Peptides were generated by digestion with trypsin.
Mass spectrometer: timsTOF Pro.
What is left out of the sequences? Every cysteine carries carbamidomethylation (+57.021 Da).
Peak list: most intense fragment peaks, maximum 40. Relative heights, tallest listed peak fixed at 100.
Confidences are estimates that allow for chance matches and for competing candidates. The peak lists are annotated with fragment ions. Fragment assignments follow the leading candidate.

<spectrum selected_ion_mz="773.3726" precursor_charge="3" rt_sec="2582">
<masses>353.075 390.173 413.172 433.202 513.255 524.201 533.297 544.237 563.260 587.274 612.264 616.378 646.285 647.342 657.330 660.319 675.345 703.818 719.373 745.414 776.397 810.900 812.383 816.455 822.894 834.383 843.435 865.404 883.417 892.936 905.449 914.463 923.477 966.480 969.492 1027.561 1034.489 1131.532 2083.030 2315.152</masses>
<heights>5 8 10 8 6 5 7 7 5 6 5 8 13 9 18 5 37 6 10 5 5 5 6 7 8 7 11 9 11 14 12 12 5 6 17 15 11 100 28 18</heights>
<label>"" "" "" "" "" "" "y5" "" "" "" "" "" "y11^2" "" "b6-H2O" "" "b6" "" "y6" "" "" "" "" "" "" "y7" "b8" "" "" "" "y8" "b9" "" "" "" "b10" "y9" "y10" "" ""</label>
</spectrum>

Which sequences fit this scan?
ATFQNIPAALCPEADWTGDLK
Confidence in the match: very high, 99%

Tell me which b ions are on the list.
b6, b8, b9 and b10.

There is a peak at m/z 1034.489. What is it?
At m/z 1034.489: y9, corresponding to the last 9 residues (EADWTGDLK), charge 1+.

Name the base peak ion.
m/z 1131.532 is assigned as y10, that is, the last 10 residues (PEADWTGDLK), charge 1+.

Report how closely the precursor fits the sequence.
The calculated m/z equals 773.3756; accordingly, the error equals -3.8 ppm.